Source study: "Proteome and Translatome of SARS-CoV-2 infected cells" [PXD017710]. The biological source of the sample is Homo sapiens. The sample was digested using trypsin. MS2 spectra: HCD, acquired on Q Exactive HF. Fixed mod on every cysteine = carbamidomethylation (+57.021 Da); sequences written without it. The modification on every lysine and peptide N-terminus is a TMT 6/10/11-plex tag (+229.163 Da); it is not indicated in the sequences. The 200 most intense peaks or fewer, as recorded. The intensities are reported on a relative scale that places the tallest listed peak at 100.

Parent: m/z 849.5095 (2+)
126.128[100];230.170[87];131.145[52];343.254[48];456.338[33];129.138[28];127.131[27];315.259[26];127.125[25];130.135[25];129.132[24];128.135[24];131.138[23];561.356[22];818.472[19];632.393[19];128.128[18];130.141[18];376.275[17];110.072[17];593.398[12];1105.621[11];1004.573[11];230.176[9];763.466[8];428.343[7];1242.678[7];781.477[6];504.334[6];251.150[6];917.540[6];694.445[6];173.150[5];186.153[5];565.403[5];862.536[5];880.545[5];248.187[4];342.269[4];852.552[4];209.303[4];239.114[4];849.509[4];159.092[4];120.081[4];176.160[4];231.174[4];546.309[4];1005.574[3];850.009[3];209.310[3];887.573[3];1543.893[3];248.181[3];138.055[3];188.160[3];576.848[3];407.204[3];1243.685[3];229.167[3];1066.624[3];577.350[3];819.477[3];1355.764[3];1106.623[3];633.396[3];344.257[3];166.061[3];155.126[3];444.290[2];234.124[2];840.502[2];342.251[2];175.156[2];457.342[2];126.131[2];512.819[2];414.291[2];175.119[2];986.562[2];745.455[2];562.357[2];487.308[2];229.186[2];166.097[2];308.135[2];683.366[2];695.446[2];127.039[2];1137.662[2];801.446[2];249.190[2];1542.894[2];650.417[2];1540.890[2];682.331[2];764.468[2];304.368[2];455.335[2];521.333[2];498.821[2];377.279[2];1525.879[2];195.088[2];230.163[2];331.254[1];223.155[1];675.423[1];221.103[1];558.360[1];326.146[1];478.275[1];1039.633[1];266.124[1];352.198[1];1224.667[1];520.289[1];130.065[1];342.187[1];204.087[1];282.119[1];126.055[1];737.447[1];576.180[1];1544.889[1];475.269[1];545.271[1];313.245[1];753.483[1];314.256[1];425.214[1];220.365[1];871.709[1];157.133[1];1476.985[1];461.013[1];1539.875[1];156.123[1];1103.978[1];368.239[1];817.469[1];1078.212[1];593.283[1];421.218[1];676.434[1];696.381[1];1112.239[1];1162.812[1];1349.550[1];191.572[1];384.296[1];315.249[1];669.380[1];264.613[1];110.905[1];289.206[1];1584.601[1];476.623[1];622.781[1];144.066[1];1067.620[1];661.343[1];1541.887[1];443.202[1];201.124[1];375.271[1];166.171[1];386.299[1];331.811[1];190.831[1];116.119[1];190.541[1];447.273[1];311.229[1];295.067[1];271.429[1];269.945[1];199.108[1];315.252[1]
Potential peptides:
1) IIHTSVWAGQK (99%)
Chemical formula: C73[13C]8H130N18[15N]2O19; Calculated monoisotopic mass: 1697.0030 Da; Precursor error: +0.8 ppm; Matched intensity: 81%; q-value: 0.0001; Protein: Pre-mRNA-processing-splicing factor 8 (PRPF8, Q6P2Q9); Residues: 1821-1831
Labelled peaks:
110.072  imm(H)
126.128  reporter ion
126.131  reporter ion
127.125  reporter ion
127.131  reporter ion
128.128  reporter ion
128.135  reporter ion
129.132  reporter ion
129.138  reporter ion
130.135  reporter ion
130.141  reporter ion
131.138  reporter ion
131.145  reporter ion
159.092  imm(W)
221.103  int(HT-H2O)
223.155  int(IH-CO)
230.170  tag ion
231.174  tag ion M+1
239.114  int(HT)
251.150  int(IH)
308.135  int(HTS-H2O)
315.259  a1
326.146  int(HTS)
343.254  b1
344.257  b1 M+1
352.198  int(IHT)
376.275  y1
377.279  y1 M+1
425.214  int(HTSV)
428.343  a2
443.202  int(WAGQ)
456.338  b2
457.342  b2 M+1
487.308  y2-NH3
504.334  y2
561.356  y3
562.357  y3 M+1
565.403  a3
593.398  b3
632.393  y4
633.396  y4 M+1
669.380  y10-H2O^2+
694.445  b4
695.446  b4 M+1
753.483  a5
763.466  b5-H2O
764.468  b5-H2O M+1
781.477  b5
801.446  y5-NH3
818.472  y5
819.477  y5 M+1
840.502  prec-H2O^2+
849.509  prec^2+
850.009  prec^2+ M+1
852.552  a6
862.536  b6-H2O
880.545  b6
917.540  y6
986.562  y7-H2O
1004.573  y7
1005.574  y7 M+1
1066.624  b7
1067.620  b7 M+1
1105.621  y8
1106.623  y8 M+1
1137.662  b8
1224.667  y9-H2O
1242.678  y9
1243.685  y9 M+1
1355.764  y10